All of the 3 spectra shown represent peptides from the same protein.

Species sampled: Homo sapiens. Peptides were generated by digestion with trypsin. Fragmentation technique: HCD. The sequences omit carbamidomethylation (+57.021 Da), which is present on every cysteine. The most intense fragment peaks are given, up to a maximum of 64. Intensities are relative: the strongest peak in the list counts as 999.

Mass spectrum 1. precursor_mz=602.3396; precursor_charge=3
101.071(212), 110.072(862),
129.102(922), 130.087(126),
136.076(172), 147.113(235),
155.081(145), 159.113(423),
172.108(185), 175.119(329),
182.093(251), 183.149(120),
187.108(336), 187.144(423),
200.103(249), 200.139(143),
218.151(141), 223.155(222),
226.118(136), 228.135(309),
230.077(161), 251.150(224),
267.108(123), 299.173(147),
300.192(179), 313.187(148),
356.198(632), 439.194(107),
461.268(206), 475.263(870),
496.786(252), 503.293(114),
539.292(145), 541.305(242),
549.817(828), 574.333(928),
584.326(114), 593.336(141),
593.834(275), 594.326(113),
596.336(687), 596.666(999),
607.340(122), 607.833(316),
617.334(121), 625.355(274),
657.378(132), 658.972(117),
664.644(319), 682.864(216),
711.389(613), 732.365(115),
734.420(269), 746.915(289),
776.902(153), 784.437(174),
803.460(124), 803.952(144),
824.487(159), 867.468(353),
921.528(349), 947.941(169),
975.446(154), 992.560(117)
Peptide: QAIKDKEAPLHVAQTR (99%)
Fragment matches: 596.666 prec-17^3+, 574.333 y5, 475.263 y4, 110.072 imm H, 596.336 prec-18^3+, 356.198 y6^2+, 711.389 y6, 921.528 y8, 175.119 y1, 607.833 b11-17^2+, 746.915 y13^2+, 625.355 y11^2+, 496.786 y9^2+, 182.093 b2-18, 200.103 b2, 251.150 internal-LH, 223.155 internal-LH-28, 682.864 y12^2+, 101.071 a1, 461.268 y8^2+, 172.108 a2, 313.187 b3, 299.173 internal-VAQ, 803.460 y14^2+, 607.340 b11-18^2+, 992.560 y9

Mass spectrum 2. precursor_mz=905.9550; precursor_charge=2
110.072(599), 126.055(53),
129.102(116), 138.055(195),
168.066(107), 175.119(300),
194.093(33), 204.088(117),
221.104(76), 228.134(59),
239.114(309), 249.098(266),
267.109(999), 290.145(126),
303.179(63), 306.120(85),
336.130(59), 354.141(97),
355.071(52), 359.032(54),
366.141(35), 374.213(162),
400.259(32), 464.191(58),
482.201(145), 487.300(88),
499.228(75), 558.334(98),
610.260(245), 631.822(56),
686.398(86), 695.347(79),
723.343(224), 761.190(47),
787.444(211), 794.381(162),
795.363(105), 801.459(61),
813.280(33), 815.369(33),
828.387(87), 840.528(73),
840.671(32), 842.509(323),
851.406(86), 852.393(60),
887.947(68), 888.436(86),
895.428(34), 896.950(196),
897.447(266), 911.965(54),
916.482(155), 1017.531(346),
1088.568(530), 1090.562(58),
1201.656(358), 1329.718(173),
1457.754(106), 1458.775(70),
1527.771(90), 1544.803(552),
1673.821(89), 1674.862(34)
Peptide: HESQQLATETQALAQR (99%)
Fragment matches: 267.109 b2, 110.072 imm H, 1544.803 y14, 1088.568 y10, 1201.656 y11, 1017.531 y9, 239.114 a2, 175.119 y1, 897.447 prec-17^2+, 249.098 b2-18, 610.260 b5, 723.343 b6, 787.444 y7, 896.950 prec-18^2+, 1329.718 y12, 794.381 b7, 374.213 y3, 916.482 y8, 482.201 b4, 558.334 y5, 354.141 b3, 1527.771 y14-17, 487.300 y4, 686.398 y6, 695.347 a6, 303.179 y2, 336.130 b3-18, 464.191 b4-18, 895.428 b8

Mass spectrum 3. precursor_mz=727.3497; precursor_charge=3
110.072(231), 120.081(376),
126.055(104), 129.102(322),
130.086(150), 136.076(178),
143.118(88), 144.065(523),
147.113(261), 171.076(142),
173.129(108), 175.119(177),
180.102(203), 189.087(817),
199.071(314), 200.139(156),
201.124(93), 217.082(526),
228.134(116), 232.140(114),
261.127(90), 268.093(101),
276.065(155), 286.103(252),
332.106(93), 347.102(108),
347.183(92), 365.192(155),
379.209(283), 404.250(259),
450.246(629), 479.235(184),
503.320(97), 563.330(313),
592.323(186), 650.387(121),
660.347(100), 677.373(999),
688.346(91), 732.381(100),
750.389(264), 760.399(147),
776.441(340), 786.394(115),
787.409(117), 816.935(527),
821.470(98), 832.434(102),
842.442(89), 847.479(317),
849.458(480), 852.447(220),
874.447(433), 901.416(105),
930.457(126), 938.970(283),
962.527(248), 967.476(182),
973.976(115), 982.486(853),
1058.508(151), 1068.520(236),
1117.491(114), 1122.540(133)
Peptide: DTSEDLRLQCDAVNLAFGR (99%)
Fragment matches: 677.373 y6, 982.486 y17^2+, 189.087 a2, 450.246 y4, 816.935 y14^2+, 217.082 b2, 874.447 y15^2+, 120.081 imm F, 776.441 y7, 847.479 y8, 199.071 b2-18, 563.330 y5, 379.209 y3, 938.970 y16^2+, 286.103 b3-18, 175.119 y1, 200.139 internal-NL-28, 276.065 internal-CD, 1058.508 b9, 760.399 y13^2+, 1122.540 y10, 930.457 b8, 228.134 internal-NL, 973.976 y17-17^2+, 232.140 y2, 347.102 internal-CDA, 901.416 b16^2+, 660.347 y6-17, 332.106 internal-SED

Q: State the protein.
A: Tektin-4 (TEKT4, Q8WW24).

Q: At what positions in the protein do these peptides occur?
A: HESQQLATETQALAQR (67-82), DTSEDLRLQCDAVNLAFGR (276-294), QAIKDKEAPLHVAQTR (329-344).

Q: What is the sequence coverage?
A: Together they cover 51 out of 435 residues (12%).